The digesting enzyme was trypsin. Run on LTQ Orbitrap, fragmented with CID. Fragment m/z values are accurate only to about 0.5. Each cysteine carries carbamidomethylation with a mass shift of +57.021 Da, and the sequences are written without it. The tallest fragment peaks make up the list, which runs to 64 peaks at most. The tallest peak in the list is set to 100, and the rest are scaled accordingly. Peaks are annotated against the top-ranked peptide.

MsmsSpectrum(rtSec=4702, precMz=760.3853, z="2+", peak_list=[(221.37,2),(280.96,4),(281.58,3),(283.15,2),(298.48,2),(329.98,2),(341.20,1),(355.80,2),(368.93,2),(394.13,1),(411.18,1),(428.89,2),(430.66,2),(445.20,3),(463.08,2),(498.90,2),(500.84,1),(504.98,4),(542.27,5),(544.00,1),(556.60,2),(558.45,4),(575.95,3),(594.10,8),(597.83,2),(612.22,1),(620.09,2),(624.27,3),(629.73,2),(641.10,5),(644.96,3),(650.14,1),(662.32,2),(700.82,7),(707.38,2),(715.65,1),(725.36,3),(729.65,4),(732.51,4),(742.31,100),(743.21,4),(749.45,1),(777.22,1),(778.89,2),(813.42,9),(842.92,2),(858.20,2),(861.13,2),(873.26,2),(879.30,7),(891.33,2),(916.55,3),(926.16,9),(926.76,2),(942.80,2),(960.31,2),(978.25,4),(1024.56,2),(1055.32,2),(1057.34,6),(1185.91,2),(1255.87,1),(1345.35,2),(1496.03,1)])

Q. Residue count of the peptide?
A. Peptide length = 15 residues.

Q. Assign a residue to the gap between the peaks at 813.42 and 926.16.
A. A gap of 112.74 fits leucine or isoleucine (L/I), residue mass 113.08.

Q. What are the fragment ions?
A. 594.10 -> y(5); 879.30 -> y(8); 978.25 -> y(9); 542.27 -> b(6); 641.10 -> b(7); 742.31 -> b(8); 813.42 -> b(9); 926.16 -> b(10); 1057.34 -> b(11); 445.20 -> y(4)-H2O; 861.13 -> y(8)-H2O; 624.27 -> b(7)-NH3; 725.36 -> b(8)-NH3; 743.21 -> b(8) iso1

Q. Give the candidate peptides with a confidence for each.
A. AANGDIVTAIMELTT
Conf.: secure, 99%
Also possible: none

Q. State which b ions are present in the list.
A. b6, b7, b8, b9, b10 and b11.

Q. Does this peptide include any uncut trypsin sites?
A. None present.

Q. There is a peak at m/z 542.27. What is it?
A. mz=542.27; ion=b(6); description=the first 6 residues (AANGDI), charge 1+